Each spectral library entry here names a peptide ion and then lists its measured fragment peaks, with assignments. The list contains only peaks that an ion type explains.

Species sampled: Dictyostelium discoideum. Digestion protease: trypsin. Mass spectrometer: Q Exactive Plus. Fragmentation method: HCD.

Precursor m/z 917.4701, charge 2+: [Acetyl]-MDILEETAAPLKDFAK
129.102 280 y1-H2O
130.086 79 y1-NH3
141.102 46 int(AP-CO)
146.062 61 a1
147.112 102 y1
169.097 71 int(AP)
174.058 349 b1
183.149 215 int(PL-CO)
201.123 300 y2-NH3
211.144 95 int(PL)
215.139 79 int(LE-CO)
243.133 74 int(LE)
289.085 644 b2
365.220 79 y3
374.176 538 a3
402.171 999 b3
480.249 78 y4
515.254 428 b4
644.297 117 b5
672.371 97 int(PLKDFA)
818.478 465 y7
874.385 68 b7
889.512 312 y8
960.551 194 y9
1061.601 202 y10
1190.653 200 y11
1319.678 208 y12
Match confidence: 0.99

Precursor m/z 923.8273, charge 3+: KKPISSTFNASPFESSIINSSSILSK
129.102 523 b2²⁺
147.113 192 y1
183.149 314 int(PI-CO)
201.123 144 int(IS)
211.144 172 int(PI)
217.134 640 int(PF-CO)
234.145 535 y2
245.129 505 int(PF)
257.197 221 b2
298.175 173 int(PIS)
347.229 416 y3
374.171 451 int(PFE)
461.200 214 int(SPFE)
581.318 169 b11²⁺
634.379 171 y6
721.409 305 y7
767.897 220 b14²⁺
804.923 199 y15²⁺
805.431 233 y15²⁺ isotope
835.453 746 y8
845.926 162 b16-H2O²⁺
846.430 213 b16-H2O²⁺ isotope
854.932 166 b16²⁺
902.471 148 b17-H2O²⁺
911.472 268 b17²⁺
948.536 999 y9
1061.623 321 y10
1074.592 150 b10
1148.650 258 y11
1161.627 581 b11
1235.685 351 y12
1364.727 166 y13
1608.859 206 y15
Match confidence: 0.99

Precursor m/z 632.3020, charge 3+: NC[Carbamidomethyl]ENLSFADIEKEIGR
175.118 309 y1
200.138 305 int(NL-CO)
201.122 330 int(LS)
207.113 438 int(SF-CO)
228.133 281 int(NL)
235.106 290 int(SF)
244.091 274 int(EN)
275.081 829 b2
345.223 425 y3
404.121 327 b3
474.265 347 y4
515.778 335 y9²⁺
589.306 319 y10²⁺
602.364 578 y5
626.624 365 precursor-NH3³⁺
689.370 452 y12²⁺
731.407 519 y6
746.392 682 y13²⁺
810.914 999 y14²⁺
844.485 460 y7
959.521 547 y8
1030.553 671 y9
1264.637 339 y11
Match confidence: 0.99

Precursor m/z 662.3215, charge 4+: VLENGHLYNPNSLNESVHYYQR
136.076 314 Y immonium
175.120 239 y1
185.165 999 a2
212.103 191 int(NP)
213.160 443 b2
299.135 119 int(PNS)
383.685 127 y5²⁺
466.241 152 y3
520.757 215 b9²⁺
536.259 459 y13³⁺
598.279 200 y9²⁺
629.304 319 y4
650.326 109 b6
658.068 496 precursor-NH3⁴⁺
658.317 494 precursor-NH3⁴⁺ isotope
698.335 360 y11²⁺
755.353 103 y12²⁺
766.364 425 y5
795.371 145 y13-NH3²⁺
803.886 433 y13²⁺
812.043 778 y20³⁺
849.740 213 y21³⁺
952.468 264 y7
1040.518 318 b9
1081.506 126 y8
1195.554 221 y9
Match confidence: 0.99